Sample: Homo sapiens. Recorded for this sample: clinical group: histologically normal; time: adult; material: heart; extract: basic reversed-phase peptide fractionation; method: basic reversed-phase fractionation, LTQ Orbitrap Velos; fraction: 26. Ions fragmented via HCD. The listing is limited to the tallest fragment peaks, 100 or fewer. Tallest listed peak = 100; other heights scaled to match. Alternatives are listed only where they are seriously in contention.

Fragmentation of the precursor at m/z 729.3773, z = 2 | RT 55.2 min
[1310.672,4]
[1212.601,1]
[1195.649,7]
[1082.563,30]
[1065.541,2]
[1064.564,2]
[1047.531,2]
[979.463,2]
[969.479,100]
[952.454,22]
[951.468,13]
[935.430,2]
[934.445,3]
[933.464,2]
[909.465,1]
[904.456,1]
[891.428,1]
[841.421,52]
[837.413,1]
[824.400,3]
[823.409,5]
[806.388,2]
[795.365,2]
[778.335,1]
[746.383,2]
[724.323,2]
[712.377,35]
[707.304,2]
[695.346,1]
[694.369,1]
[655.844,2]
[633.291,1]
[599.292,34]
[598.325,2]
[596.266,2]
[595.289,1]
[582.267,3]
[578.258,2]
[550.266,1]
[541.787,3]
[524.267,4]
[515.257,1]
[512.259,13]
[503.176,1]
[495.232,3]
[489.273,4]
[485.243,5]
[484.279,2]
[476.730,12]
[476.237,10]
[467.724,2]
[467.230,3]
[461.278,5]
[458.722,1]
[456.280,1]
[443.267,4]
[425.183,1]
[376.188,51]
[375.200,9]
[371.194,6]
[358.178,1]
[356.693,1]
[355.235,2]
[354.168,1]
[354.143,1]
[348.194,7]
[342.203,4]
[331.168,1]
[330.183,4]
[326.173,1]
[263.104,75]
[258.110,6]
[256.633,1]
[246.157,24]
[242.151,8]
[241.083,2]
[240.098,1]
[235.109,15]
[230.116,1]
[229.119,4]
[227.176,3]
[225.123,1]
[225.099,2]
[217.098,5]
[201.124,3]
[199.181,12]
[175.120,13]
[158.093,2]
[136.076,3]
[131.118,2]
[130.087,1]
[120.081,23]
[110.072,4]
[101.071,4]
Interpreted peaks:
- 101.071: imm(Q)
- 110.072: imm(H)
- 120.081: imm(F)
- 158.093: y1-NH3
- 175.120: y1
- 199.181: int LI-CO
- 201.124: int LS
- 225.099: int SH
- 227.176: int LI
- 229.119: int DL
- 230.116: int QE-CO
- 235.109: a2
- 240.098: int QE-H2O
- 242.151: int IQ
- 246.157: y2
- 258.110: int QE
- 263.104: b2
- 342.203: int DLI
- 348.194: a3
- 354.143: int SHE
- 355.235: int LIQ
- 356.693: y6++
- 358.178: b3-H2O
- 371.194: int IQE
- 375.200: y3
- 376.188: b3
- 425.183: int SHEA
- 461.278: a4
- 467.230: int ELSH
- 476.237: y8-H2O++
- 476.730: y8-NH3++
- 484.279: int LIQE
- 485.243: y8++
- 489.273: b4
- 495.232: y4-NH3
- 512.259: y4
- 541.787: y9++
- 582.267: y5-NH3
- 598.325: y10++
- 599.292: y5
- 655.844: y11++
- 694.369: y6-H2O
- 695.346: y6-NH3
- 712.377: y6
- 823.409: y7-H2O
- 824.400: y7-NH3
- 841.421: y7
- 951.468: y8-H2O
- 952.454: y8-NH3
- 969.479: y8
- 1065.541: b9-H2O
- 1082.563: y9
- 1195.649: y10
- 1212.601: b10
- 1310.672: y11
Best hit: FDLIQELSHEAR
Probability: 0.99
Next best: none in contention
Mods: none | Intensity explained: 90% | Cleavages seen: 11 of 11 | Measured neutral mass: 1456.740 Da | Residues whose order the peaks leave open: none